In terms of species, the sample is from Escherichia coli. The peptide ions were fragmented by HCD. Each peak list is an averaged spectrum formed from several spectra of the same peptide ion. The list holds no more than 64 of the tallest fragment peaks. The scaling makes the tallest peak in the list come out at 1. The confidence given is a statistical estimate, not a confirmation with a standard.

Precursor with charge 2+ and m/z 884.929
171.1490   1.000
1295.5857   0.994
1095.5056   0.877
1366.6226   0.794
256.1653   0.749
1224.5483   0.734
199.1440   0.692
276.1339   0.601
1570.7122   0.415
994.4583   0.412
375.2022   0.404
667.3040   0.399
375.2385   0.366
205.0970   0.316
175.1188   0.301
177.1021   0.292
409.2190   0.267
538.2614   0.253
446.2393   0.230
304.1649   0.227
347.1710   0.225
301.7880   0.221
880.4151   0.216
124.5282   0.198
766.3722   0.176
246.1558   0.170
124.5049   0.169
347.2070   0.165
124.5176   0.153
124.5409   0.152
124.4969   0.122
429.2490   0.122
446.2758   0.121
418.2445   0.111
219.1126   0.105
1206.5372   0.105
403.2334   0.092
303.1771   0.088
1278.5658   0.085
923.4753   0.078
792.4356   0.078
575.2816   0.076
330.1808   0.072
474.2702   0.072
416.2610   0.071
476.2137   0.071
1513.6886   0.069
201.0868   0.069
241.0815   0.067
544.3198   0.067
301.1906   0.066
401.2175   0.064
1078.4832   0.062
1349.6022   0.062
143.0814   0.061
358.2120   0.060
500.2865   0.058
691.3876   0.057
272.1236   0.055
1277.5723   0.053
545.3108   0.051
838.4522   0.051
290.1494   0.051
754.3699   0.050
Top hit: VVGFAAETNNVEEYAR (99%)
PTMs: none; Formula: C77H117N21O27; Calculated monoisotopic mass: 1767.8428 Da; Matched intensity: 82%; Protein: Coenzyme A biosynthesis bifunctional protein CoaBC (coaBC, P0ABQ0); Position in protein: 324-339; Taxon: Escherichia coli; Stretches of unproven order: none
Ions assigned: 143.0814 int. AA, 171.1490 a2, 175.1188 y1, 177.1021 int. GF-CO, 199.1440 b2, 201.0868 int. AE, 205.0970 int. GF, 219.1126 int. FA, 246.1558 y2, 256.1653 b3, 272.1236 int. AAE, 276.1339 int. GFA, 290.1494 int. FAA, 304.1649 int. VGF, 347.1710 int. GFAA, 375.2022 int. VGFA, 375.2385 a4, 403.2334 b4, 409.2190 y3, 446.2758 a5, 474.2702 b5, 538.2614 y4, 545.3108 b6, 667.3040 y5, 766.3722 y6, 880.4151 y7, 994.4583 y8, 1078.4832 y9-NH3, 1095.5056 y9, 1206.5372 y10-H2O, 1224.5483 y10, 1277.5723 y11-H2O, 1278.5658 y11-NH3, 1295.5857 y11, 1349.6022 y12-NH3, 1366.6226 y12, 1513.6886 y13, 1570.7122 y14